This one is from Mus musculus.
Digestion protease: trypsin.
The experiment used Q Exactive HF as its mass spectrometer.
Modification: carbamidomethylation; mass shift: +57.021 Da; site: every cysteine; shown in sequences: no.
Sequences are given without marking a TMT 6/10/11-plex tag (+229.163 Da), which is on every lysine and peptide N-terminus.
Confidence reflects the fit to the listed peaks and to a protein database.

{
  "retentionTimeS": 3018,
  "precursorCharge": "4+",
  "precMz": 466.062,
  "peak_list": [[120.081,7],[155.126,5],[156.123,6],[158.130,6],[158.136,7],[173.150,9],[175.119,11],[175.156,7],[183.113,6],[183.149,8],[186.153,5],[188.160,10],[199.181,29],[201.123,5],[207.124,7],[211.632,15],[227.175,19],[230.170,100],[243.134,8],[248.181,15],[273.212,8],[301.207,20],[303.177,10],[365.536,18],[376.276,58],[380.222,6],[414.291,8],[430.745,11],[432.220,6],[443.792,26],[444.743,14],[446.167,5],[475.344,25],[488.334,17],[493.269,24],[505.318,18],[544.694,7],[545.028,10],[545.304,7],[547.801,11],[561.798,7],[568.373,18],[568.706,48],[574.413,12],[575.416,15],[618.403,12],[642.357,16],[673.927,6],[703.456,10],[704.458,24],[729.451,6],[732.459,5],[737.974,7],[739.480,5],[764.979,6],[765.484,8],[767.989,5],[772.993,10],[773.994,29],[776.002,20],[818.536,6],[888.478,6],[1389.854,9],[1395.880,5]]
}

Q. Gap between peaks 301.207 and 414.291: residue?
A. The distance between the peaks is 113.084, which fits the residue mass of leucine or isoleucine (L/I), 113.084.

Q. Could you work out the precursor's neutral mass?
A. 1860.219 Da = 4 × (m/z − 1.00728).

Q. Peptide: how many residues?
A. The peptide is 8 residues long.

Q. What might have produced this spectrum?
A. ALKDKIEK (confident)

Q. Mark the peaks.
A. whole tag (230.170); a1 (273.212); b1 (301.207); y1 (376.276); b2 (414.291); b4 2+ (443.792); y4 2+ (488.334); y2 (505.318); y3 (618.403)

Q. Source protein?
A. Endoplasmin (Hsp90b1, P08113), residues 626 to 633.

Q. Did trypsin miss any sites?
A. 2 in total, after K3 and K5.

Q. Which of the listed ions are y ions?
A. y1, y2, y3 and y4.

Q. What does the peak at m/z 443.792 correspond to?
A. Ion: b4 2+. m/z: 443.792. Corresponds to the first 4 residues (ALKD), charge 2+.